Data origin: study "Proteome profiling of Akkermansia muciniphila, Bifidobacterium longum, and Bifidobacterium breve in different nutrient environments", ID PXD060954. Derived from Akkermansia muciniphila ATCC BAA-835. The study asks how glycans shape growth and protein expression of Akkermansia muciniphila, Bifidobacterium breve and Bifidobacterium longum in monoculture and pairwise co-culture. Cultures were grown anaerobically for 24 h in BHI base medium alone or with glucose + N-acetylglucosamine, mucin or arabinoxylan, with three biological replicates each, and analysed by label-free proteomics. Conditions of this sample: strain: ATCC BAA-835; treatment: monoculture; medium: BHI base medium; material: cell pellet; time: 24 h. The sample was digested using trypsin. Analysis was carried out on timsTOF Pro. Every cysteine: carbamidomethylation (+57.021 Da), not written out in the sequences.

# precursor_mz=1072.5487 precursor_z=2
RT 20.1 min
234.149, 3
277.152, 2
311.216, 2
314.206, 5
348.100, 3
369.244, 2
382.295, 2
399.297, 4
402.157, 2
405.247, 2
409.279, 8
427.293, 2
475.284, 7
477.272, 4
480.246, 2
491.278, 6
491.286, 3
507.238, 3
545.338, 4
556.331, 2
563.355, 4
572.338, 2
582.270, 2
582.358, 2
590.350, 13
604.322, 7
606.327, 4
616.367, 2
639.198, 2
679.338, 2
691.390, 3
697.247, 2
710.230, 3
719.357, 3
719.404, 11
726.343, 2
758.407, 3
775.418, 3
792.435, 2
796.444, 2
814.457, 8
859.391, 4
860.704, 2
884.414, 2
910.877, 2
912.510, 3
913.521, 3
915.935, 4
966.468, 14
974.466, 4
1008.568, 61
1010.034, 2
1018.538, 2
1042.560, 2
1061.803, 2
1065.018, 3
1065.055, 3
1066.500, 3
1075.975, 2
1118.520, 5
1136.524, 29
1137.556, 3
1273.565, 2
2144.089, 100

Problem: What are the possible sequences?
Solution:
1. VLTLYEGCEAPPPIEQISK, probability 0.99

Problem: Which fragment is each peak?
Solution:
  234.149 y2 +SK
  475.284 y4 +QI
  604.322 y5 +E
  814.457 y7 +PI
  1008.568 y9 +PP
  859.391 y15^2
  915.935 y16^2 +L
  966.468 y17^2 +T
  314.206 b3 +VLT
  427.293 b4 +L
  590.350 b5 +Y
  719.404 b6 +E
  1136.524 b10
  796.444 y7-H2O
  409.279 b4-H2O
  572.338 b5-H2O
  758.407 b7-H2O
  1118.520 b10-H2O
  399.297 a4
  2144.089 precursor
  277.152 internal-LY
  405.247 internal-PPPI
  491.286 internal-LTLY

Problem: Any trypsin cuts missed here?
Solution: It has none.

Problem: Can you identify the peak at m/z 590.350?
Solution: The ion b5 accounts for m/z 590.350: the first 5 residues (VLTLY), charge 1+.

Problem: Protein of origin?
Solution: Endonuclease/exonuclease/phosphatase domain-containing protein (Amuc_1226, B2URG6), residues 122 to 140.

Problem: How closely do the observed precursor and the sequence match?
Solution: The theoretical m/z is 1072.5508, which gives an error of -2.0 ppm.